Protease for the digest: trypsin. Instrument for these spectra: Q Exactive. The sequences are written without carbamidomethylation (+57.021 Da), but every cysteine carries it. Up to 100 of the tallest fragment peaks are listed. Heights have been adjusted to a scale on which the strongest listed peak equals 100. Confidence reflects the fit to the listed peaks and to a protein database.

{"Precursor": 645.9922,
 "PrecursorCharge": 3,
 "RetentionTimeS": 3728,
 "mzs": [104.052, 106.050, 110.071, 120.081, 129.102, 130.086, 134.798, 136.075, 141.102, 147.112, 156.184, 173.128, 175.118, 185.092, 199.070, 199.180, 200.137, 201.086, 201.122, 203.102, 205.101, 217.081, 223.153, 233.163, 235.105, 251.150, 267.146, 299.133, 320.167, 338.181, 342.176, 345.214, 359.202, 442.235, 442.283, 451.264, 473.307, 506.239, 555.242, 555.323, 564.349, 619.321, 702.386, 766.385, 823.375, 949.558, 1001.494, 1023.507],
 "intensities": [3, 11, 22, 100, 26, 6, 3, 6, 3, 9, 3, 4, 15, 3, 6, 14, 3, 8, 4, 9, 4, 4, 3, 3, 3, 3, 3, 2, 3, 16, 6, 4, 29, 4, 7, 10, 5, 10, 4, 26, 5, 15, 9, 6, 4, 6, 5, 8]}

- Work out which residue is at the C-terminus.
  Arginine (R).

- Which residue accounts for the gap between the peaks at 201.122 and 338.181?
  Observed difference: 137.059. Matching residue: histidine (H). Residue mass: 137.059.

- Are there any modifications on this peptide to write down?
  Yes, the following: oxidation on M14.

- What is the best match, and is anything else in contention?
  LSHLIEAGSDFFLM(ox)PSR
Confidence: 0.99

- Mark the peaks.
  104.052 [imm(M)], 110.071 [imm(H)], 120.081 [imm(F)], 173.128 [a(2)+], 175.118 [y(1)+], 185.092 [int(PS)], 201.086 [int(EA)], 201.122 [b(2)+], 223.153 [int(HL-CO)], 251.150 [int(HL)], 320.167 [b(3)-H2O+], 338.181 [b(3)+], 342.176 [y(3)-NH3+], 359.202 [y(3)+], 451.264 [b(4)+], 506.239 [y(4)+], 555.323 [y(5)-CH4SO+], 564.349 [b(5)+], 619.321 [y(5)+], 702.386 [y(6)-CH4SO+], 766.385 [y(6)+], 1023.507 [b(10)+]

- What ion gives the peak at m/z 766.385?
  Assignment for m/z 766.385: y(6)+, i.e. the last 6 residues (FLMPSR), charge 1+.

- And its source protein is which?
  Glycogen synthase (glgA, A0A1H9J599, Treponema bryantii), residues 368 to 384; the same sequence is also encoded elsewhere (other genes: 3).